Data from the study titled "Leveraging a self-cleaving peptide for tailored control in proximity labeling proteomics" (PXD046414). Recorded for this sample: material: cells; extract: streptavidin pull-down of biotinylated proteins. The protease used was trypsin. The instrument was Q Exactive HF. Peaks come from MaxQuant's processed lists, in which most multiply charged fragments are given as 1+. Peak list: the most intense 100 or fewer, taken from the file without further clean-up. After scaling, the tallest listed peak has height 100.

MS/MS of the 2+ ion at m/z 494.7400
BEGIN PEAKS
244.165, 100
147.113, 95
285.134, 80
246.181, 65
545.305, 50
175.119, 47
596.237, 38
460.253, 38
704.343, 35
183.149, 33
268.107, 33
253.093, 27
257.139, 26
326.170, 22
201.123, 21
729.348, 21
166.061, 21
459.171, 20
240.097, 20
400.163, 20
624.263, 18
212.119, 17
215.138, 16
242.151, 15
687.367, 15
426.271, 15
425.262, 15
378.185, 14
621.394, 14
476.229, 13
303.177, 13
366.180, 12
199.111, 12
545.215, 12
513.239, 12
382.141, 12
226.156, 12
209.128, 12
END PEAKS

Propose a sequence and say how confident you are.
FHDIDDVK
Confidence: 0.98
Not ruled out: none found

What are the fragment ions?
147.113 (y1), 246.181 (y2), 476.229 (y4), 704.343 (y6), 285.134 (b2), 400.163 (b3), 513.239 (b4), 257.139 (a2), 459.171 (int DIDD)

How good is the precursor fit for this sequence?
The deviation from the calculated m/z of 494.7404 is -0.7 ppm.

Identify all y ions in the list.
y1, y2, y4 and y6.